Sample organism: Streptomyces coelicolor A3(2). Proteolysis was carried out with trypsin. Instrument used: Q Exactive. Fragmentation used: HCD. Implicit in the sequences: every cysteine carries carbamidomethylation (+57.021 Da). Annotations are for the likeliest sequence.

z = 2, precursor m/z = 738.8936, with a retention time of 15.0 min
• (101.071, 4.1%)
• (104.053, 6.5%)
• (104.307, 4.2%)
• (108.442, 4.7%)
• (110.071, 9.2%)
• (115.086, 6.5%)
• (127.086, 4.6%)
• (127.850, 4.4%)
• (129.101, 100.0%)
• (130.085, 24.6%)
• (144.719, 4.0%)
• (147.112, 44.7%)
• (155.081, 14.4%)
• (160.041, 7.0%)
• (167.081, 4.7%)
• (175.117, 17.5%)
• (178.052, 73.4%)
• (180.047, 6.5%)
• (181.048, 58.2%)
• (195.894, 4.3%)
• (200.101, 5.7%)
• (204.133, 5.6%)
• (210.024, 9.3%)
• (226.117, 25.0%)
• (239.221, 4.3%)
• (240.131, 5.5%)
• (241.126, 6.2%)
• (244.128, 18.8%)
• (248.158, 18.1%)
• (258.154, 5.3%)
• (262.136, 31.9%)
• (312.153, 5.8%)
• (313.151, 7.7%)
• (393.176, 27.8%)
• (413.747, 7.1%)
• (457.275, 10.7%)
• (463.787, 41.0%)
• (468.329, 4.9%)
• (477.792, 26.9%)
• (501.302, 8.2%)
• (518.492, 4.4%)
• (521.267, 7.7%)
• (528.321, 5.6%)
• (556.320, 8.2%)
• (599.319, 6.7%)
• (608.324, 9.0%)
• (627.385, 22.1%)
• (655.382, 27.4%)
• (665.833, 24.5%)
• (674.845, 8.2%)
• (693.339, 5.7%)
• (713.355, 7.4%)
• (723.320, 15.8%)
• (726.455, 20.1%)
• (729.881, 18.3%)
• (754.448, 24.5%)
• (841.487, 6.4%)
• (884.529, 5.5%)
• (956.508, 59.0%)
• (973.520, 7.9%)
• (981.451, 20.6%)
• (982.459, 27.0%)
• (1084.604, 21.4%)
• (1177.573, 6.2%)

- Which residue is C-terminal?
  Lysine [K].

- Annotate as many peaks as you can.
  y1 (147.112) | y2 (262.136) | y3 (393.176) | y4 (521.267) | y6 (723.320) | b2 (258.154) | b5 (556.320) | b6 (655.382) | b7 (754.448) | b8 (841.487) | b9 (956.508) | b10 (1084.604) | b11++ (608.324) | b12++ (665.833) | y1-H2O (129.101) | y1-NH3 (130.085) | y2-H2O (244.128) | b2-NH3 (241.126) | b11-H2O++ (599.319) | a5 (528.321) | a6 (627.385) | a7 (726.455) | p-H2O++ (729.881) | imm. Q (101.071) | imm. M (104.053)

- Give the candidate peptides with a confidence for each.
  1. TRQGLVVSDKMDK: 99%

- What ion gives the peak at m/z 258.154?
  That peak, m/z 258.154, is b2: the first 2 residues (TR), charge 1+.

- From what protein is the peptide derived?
  Small ribosomal subunit protein uS17 (rpsQ, Q9L0D1), residues 19 to 31.

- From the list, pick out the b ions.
  b2, b5, b6, b7, b8, b9, b10, b11 and b12.

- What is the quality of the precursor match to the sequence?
  Theory gives m/z 738.8956; the error is then -2.7 ppm.